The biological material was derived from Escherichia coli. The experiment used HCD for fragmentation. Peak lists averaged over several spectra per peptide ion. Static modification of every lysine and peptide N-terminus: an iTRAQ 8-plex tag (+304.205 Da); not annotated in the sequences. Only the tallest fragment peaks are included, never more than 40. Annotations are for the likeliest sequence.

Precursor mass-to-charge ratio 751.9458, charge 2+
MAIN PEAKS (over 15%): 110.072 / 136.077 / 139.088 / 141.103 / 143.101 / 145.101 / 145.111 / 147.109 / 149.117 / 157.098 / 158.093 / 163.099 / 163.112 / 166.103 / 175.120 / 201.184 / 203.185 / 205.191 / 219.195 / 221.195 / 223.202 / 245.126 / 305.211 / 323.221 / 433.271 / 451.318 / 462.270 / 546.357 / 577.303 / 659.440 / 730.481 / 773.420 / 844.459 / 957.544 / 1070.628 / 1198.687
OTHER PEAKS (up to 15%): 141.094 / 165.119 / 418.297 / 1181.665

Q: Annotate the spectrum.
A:
y1 +R: 175.12
y4 +SIS: 462.27
y5 +N[Deamidated]: 577.30
y7 +PV: 773.42
y8 +A: 844.46
y9 +L: 957.54
y10 +L: 1070.63
b1 +Q: 433.27
b2 +L: 546.36
b3 +L: 659.44
b4 +A: 730.48
y1-NH3: 158.09
y2-NH3: 245.13
cleaved tag: 305.21

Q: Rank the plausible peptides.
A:
#1 QLLAPVN[Deamidated]SISR: high, 99%

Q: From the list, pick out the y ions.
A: y1, y4, y5, y7, y8, y9 and y10.

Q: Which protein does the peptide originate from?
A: Glutathione S-transferase GstA (gstA, P0A9D2), residues 81 to 91.

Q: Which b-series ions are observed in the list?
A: b1, b2, b3 and b4.

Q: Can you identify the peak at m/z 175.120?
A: The ion y1 gives the peak at m/z 175.120; it corresponds to the last residue (R), charge 1+.